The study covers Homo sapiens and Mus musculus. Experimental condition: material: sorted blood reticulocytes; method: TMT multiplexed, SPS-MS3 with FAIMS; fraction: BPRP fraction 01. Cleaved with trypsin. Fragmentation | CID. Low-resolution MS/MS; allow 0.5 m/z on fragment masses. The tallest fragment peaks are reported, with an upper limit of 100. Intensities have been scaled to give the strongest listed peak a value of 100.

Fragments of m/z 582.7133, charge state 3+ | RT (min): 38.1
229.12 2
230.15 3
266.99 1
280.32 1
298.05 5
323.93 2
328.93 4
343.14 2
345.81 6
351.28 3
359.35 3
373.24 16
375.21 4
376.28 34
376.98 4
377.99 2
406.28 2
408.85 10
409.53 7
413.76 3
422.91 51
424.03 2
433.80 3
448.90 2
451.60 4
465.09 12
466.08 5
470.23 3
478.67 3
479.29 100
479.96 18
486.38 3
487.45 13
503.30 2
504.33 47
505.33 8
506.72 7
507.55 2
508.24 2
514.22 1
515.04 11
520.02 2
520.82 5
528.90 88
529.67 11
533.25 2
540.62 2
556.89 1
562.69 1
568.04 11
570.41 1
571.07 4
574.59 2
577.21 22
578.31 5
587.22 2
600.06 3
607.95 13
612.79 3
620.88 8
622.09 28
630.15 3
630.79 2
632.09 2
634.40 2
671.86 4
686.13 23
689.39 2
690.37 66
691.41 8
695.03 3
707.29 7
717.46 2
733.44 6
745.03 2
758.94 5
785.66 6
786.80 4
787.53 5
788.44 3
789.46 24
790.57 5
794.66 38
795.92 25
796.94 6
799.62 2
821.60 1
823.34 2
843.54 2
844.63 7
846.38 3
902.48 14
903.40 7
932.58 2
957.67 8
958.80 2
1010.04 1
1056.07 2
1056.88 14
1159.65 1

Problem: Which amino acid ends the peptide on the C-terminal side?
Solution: Lysine [K].

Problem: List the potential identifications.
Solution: [TMT6plex]-K[TMT6plex]GTVLVWQK[TMT6plex]
Conf.: 0.99

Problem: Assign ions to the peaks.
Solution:
| m/z | ion |
|---|---|
| 376.28 | y1+ |
| 504.33 | y2+ |
| 690.37 | y3+ |
| 789.46 | y4+ |
| 902.48 | y5+ |
| 1159.65 | y8+ |
| 373.24 | b3++ |
| 844.63 | b4+ |
| 422.91 | b4++ |
| 957.67 | b5+ |
| 479.29 | b5++ |
| 528.90 | b6++ |
| 622.09 | b7++ |
| 686.13 | b8++ |
| 505.33 | y2+ isotope |
| 691.41 | y3+ isotope |
| 790.57 | y4+ isotope |
| 903.40 | y5+ isotope |
| 958.80 | b5+ isotope |